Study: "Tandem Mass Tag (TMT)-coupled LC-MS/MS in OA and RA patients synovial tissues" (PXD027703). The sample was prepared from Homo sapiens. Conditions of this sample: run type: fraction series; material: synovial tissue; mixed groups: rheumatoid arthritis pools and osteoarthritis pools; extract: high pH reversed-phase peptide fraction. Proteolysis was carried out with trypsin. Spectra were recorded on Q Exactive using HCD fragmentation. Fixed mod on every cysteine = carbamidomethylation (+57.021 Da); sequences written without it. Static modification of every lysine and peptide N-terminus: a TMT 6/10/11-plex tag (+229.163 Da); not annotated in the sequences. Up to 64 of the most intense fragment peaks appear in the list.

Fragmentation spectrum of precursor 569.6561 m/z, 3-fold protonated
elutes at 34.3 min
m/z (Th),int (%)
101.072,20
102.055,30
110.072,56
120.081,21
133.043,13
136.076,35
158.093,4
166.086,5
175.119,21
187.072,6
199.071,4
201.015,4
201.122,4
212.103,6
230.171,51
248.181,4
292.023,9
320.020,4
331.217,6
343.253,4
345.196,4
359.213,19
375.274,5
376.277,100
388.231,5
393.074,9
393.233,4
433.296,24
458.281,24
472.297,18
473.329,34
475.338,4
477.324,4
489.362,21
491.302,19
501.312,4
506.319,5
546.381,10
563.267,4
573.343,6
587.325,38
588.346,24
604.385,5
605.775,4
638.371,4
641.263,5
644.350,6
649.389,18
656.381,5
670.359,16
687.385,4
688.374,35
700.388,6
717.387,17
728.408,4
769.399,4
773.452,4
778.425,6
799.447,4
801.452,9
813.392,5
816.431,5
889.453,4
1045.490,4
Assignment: ELDTIQECIK (probable)
Theoretical neutral mass: 1705.9326 Da | Error: +8.1 ppm | Matched intensity: 47% | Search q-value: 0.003
Explained peaks:
- 101.072: imm Q
- 102.055: imm E
- 133.043: imm C(cam)
- 230.171: whole tag
- 331.217: a1
- 359.213: b1
- 376.277: y1
- 472.297: b2
- 489.362: y2
- 587.325: b3
- 649.389: y3
- 670.359: b4-H2O
- 688.374: b4
- 778.425: y4
- 801.452: b5
- 889.453: y5-NH3